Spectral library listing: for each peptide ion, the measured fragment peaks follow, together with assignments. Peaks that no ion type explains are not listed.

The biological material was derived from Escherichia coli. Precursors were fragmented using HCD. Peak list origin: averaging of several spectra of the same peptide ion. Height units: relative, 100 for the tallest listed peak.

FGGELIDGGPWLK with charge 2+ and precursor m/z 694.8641
[120.080,77] = Imm-F, [129.101,16] = y1-H2O, [147.111,19] = y1, [177.100,14] = a2, [187.070,21] = GE internal, [205.095,34] = b2, [215.137,51] = EL-CO internal, [243.132,47] = EL internal, [244.090,35] = GGE internal, [260.194,15] = y2
[262.116,35] = b3, [300.153,19] = GEL internal, [357.174,24] = GGEL internal, [363.163,21] = a4, [391.158,34] = b4, [476.246,20] = a5, [504.241,15] = b5, [543.324,23] = y4, [657.366,58] = y6, [772.391,100] = y7
[885.474,84] = y8, [998.557,46] = y9, [1184.612,16] = y11, [1241.641,18] = y12
Match confidence: confident

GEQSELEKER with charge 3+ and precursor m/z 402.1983
[84.045,50] = Imm-E-H2O, [84.081,34] = Imm-K-NH3, [86.097,100] = Imm-L/I, [101.071,27] = Imm-Q, [102.055,39] = Imm-E, [159.076,68] = a2, [175.119,38] = y1, [187.071,30] = b2, [189.087,10] = SE-CO internal, [217.082,14] = SE internal
[304.161,17] = y2, [337.695,16] = y5²⁺, [393.211,12] = y6-H2O²⁺, [432.254,26] = y3, [445.733,28] = y7²⁺, [500.757,46] = y8-H2O²⁺, [501.250,66] = y8-NH3²⁺, [561.300,27] = y4, [674.383,20] = y5, [803.426,9] = y6
Match confidence: confident